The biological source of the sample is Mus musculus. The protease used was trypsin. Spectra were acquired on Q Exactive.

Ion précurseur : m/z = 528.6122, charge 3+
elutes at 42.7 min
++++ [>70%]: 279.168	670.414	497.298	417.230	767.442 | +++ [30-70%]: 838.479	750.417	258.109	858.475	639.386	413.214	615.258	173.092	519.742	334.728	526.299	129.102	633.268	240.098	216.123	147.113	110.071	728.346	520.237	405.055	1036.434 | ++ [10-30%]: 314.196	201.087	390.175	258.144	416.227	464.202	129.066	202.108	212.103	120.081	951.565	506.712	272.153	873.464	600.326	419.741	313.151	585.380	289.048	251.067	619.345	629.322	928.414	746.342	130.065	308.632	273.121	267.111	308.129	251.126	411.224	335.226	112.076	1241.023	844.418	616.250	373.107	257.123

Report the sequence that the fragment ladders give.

The neutral mass of the precursor (m/z 528.6122, 3+) is 1582.815 Da.

Start at 19.018 (water plus a proton) and follow the y series from the C-terminus:
y1 147.113: +128.095 = K
y3 413.214: +266.101 = a gap (could be E + H, in either order)
y4 526.299: +113.085 = L/I
y5 639.386: +113.087 = L/I
y6 767.442: +128.056 = Q
y7 838.479: +71.037 = A
y8 951.565: +113.086 = L/I
Subtract the last y ion from the whole peptide (MH+): 632.26 = a gap, not read here

b ions read from the N-terminal end; the starting point is a proton (1.007):
b2 257.123: +256.116 = maybe Q + Q
b ion 633.268: +376.145 = a gap, not read here
b ion 746.342: +113.074 = L/I

Putting the steps together: <gap 256.116><gap 376.145>LAQLL<gap 266.101>K. This is not a full sequence. L = Leu or Ile.

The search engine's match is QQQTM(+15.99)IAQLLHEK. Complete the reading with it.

256.116 = QQ (calculated 256.117)
376.145 = QTM(+15.99) (calculated 376.142)
266.101 = HE (calculated 266.102)
Total: 1582.814 Da calculated, 1582.815 Da from the precursor.

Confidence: 99%
Marked peaks: 110.071 [imm. H], 129.102 [y1-H2O+], 147.113 [y1+], 240.098 [b2-NH3+], 257.123 [b2+], 258.144 [y2-H2O+], 411.224 [y7-NH3++], 413.214 [y3+], 419.741 [y7++], 526.299 [y4+], 600.326 [y10++], 615.258 [b5-H2O+], 633.268 [b5+], 639.386 [y5+], 728.346 [b6-H2O+], 746.342 [b6+], 750.417 [y6-NH3+], 767.442 [y6+], 838.479 [y7+], 928.414 [b8-NH3+], 951.565 [y8+]